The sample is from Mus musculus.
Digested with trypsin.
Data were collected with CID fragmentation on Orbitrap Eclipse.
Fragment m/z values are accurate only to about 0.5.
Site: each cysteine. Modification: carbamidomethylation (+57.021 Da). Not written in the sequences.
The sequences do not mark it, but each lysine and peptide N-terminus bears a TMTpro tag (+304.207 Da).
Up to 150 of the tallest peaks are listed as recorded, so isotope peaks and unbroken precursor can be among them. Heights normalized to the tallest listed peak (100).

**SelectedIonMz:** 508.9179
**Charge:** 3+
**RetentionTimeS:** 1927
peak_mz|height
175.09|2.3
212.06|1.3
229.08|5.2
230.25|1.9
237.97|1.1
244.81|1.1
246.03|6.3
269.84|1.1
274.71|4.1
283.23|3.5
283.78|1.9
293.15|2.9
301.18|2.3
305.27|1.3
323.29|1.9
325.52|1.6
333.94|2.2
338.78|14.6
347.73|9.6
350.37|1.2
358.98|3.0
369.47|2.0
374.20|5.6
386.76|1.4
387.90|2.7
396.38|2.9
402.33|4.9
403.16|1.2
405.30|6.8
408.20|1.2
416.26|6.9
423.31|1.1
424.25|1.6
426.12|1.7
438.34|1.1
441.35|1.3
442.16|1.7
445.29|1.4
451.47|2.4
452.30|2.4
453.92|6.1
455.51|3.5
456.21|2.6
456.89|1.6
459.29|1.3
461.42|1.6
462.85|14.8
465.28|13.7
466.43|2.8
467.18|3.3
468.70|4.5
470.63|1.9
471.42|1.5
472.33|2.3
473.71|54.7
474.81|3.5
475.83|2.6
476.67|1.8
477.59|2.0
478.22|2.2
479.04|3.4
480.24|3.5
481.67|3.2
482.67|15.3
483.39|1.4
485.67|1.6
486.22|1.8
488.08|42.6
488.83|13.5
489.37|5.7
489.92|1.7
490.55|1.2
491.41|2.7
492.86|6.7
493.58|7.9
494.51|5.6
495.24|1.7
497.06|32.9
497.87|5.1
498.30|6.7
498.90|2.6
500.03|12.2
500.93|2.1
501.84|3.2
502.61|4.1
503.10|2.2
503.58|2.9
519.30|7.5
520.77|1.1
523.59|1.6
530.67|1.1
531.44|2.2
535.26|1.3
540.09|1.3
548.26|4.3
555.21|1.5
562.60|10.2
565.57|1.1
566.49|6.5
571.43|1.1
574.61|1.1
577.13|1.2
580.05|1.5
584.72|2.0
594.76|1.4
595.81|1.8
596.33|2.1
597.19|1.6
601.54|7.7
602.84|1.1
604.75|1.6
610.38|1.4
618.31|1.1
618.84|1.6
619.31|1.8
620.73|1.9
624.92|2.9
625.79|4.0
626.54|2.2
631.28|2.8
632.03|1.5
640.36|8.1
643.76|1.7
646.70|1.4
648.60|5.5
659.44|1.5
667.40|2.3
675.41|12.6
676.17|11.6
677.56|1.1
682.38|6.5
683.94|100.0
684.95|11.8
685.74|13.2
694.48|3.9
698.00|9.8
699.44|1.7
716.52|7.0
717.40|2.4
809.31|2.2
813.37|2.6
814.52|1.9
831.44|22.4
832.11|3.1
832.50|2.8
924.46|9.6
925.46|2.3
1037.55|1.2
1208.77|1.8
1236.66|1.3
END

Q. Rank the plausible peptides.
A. CTQDDINQAR
Match probability: 99%

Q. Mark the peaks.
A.
175.09  y1
374.20  y3
488.08  y4
301.18  y5++
716.52  y6
358.98  y6++
831.44  y7
416.26  y7++
480.24  y8++
465.28  b1
566.49  b2
694.48  b3
347.73  b3++
809.31  b4
924.46  b5
462.85  b5++
640.36  b8++
466.43  b1 iso1
717.40  y6 iso1
925.46  b5 iso1